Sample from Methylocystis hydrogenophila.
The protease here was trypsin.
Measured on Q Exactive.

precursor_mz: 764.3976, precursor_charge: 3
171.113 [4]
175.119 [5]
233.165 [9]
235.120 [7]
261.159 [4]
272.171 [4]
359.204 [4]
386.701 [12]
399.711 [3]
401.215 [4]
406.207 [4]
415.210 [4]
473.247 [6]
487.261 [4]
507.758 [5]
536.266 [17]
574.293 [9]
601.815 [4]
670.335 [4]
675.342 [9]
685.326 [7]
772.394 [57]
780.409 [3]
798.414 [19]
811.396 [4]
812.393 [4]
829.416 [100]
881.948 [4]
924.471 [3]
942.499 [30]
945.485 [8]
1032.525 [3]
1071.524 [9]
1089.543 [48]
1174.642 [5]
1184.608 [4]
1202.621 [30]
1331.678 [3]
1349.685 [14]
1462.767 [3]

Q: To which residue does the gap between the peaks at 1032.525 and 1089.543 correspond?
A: The match is glycine (G): gap 57.018, residue mass 57.021.

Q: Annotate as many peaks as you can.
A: 175.119 y_1 +R, 272.171 y_2 +P, 359.204 y_3 +S, 487.261 y_4 +Q, 574.293 y_5 +S, 675.342 y_6 +T, 772.394 y_7 +P, 386.701 y_7++, 829.416 y_8 +G, 415.210 y_8++, 942.499 y_9 +I, 235.120 b_2 +HP, 685.326 b_6, 798.414 b_7 +L, 399.711 b_7++, 945.485 b_8 +F, 473.247 b_8++, 1032.525 b_9 +S, 1089.543 b_10 +G, 1202.621 b_11 +L, 601.815 b_11++, 1349.685 b_12 +F, 1462.767 b_13 +I, 811.396 y_8-H2O, 812.393 y_8-NH3, 406.207 y_8-H2O++, 780.409 b_7-H2O, 507.758 b_9-H2O++, 1071.524 b_10-H2O, 536.266 b_10-H2O++, 1184.608 b_11-H2O, 1331.678 b_12-H2O, 171.113 GL internal, 233.165 LF-CO internal, 261.159 LF internal

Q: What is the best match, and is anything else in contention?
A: HPSLSYLFSGLFIGPTSQSPR
How sure: confident

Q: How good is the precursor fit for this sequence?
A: The deviation from the calculated m/z of 764.3988 is -1.6 ppm.

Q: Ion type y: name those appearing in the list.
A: y1, y2, y3, y4, y5, y6, y7, y8 and y9.

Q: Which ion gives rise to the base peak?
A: Ion y_8 is the peak at m/z 829.416: the last 8 residues (GPTSQSPR), charge 1+.

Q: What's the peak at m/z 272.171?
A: Peak m/z 272.171 -> y_2: the last 2 residues (PR), charge 1+.